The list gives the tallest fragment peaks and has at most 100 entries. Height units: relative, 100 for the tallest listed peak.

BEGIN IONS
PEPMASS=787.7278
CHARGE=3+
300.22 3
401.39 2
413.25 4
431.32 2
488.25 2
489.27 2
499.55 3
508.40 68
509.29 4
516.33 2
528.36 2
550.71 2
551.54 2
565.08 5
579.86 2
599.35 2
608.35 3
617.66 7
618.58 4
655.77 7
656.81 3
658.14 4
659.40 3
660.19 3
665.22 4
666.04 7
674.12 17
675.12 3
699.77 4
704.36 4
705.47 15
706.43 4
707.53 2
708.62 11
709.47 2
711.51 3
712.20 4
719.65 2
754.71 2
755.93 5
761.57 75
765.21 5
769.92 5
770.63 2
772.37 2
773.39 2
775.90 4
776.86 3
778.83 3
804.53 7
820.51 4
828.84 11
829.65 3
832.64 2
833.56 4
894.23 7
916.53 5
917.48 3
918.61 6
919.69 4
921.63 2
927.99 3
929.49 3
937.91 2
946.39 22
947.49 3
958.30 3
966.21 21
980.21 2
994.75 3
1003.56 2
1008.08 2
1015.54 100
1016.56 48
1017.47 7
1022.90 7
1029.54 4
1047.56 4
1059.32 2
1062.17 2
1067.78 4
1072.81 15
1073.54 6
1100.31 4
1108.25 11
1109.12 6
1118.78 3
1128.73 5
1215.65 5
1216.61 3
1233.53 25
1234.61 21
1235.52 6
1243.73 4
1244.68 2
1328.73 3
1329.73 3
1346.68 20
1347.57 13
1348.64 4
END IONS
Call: DTTLGSEEITADIPNVSESALAK
Assignment confidence: 99%
Modifications: none
Monoisotopic mass: 2360.1595 Da
Mass error: +0.9 ppm
Matched intensity: 59%
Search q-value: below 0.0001
Order not shown by the fragments: D1-L4, S6-E7, E8-I9, P14-N15, S17-E18, S19-L21
Labelled peaks: b4-H2O (413.25); b4 (431.32); b5 (488.25); y5 (489.27); y10++ (508.40); b13++ (674.12); b7 (704.36); y7 (705.47); y7 iso1 (706.43); y14++ (708.62); y8 (804.53); b16++ (828.84); b9 (946.39); b9 iso1 (947.49); y19++ (966.21); y10 (1015.54); y10 iso1 (1016.56); b10-H2O (1029.54); b10 (1047.56); b21++ (1072.81); b22++ (1108.25); y11 (1128.73); b12 (1233.53); b12 iso1 (1234.61); y12 (1243.73); y12 iso1 (1244.68); b13 (1346.68); b13 iso1 (1347.57)

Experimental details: The study's record names Bathymodiolus thermophilus and Bathymodiolus azoricus. Recorded for this sample: material: gill tissue. Protease used: trypsin. Expect fragment mass errors of up to 0.5 m/z.